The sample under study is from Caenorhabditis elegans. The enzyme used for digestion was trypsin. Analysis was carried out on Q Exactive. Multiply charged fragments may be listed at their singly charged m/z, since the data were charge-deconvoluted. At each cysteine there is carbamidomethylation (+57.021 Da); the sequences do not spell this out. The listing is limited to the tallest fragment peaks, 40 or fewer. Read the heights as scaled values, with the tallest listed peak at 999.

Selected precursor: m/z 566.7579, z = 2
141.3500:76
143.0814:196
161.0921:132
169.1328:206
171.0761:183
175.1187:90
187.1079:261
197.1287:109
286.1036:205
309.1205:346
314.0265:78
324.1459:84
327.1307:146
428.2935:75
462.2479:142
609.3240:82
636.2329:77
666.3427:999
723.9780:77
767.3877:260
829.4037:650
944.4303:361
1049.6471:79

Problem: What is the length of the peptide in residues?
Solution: Residue count: 10.

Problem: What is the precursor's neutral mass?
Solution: By the relation M = (m/z − 1.00728) × 2, M is 1131.501 Da.

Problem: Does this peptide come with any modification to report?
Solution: No.

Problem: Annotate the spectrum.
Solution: a2+ 161.0921; b2-H2O+ 171.0761; y1+ 175.1187; b3-H2O+ 286.1036; y4+ 462.2479; y5+ 609.3240; y6+ 666.3427; y7+ 829.4037; y8+ 944.4303

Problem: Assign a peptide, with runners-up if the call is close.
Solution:
* STDYGFGVMR, probability 0.99

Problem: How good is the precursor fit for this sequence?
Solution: The error is -0.6 ppm, given a calculated m/z of 566.7582.

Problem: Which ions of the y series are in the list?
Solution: y1, y4, y5, y6, y7 and y8.